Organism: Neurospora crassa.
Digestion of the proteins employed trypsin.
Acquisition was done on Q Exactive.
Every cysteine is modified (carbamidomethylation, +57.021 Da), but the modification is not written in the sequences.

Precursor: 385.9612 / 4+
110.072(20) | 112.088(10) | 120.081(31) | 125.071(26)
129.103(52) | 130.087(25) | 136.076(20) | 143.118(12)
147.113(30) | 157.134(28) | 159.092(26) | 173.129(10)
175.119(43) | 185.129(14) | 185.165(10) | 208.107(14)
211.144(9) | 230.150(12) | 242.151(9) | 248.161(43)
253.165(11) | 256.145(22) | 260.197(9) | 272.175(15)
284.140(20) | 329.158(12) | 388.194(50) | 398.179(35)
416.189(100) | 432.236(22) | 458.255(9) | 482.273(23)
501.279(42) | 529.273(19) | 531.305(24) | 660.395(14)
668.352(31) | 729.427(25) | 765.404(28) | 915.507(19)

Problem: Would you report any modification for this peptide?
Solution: No modifications to list.

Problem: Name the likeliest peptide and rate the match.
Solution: {"RDGSLPWLRPDTK": 0.99}

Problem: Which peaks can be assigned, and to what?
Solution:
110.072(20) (none) | 112.088(10) (imm(R-NH3)) | 120.081(31) (none) | 125.071(26) (none)
129.103(52) (y1-H2O) | 130.087(25) (y1-NH3) | 136.076(20) (none) | 143.118(12) (none)
147.113(30) (y1) | 157.134(28) (none) | 159.092(26) (imm(W)) | 173.129(10) (none)
175.119(43) (none) | 185.129(14) (none) | 185.165(10) (none) | 208.107(14) (none)
211.144(9) (none) | 230.150(12) (y2-H2O) | 242.151(9) (none) | 248.161(43) (y2)
253.165(11) (none) | 256.145(22) (none) | 260.197(9) (none) | 272.175(15) (none)
284.140(20) (none) | 329.158(12) (b3) | 388.194(50) (a4) | 398.179(35) (b4-H2O)
416.189(100) (b4) | 432.236(22) (none) | 458.255(9) (y7++) | 482.273(23) (int(LRPD))
501.279(42) (a5) | 529.273(19) (b5) | 531.305(24) (none) | 660.395(14) (none)
668.352(31) (none) | 729.427(25) (y6) | 765.404(28) (int(PWLRPD)) | 915.507(19) (y7)

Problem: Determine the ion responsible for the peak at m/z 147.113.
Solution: You are looking at y1 at m/z 147.113, which corresponds to the last residue (K), charge 1+.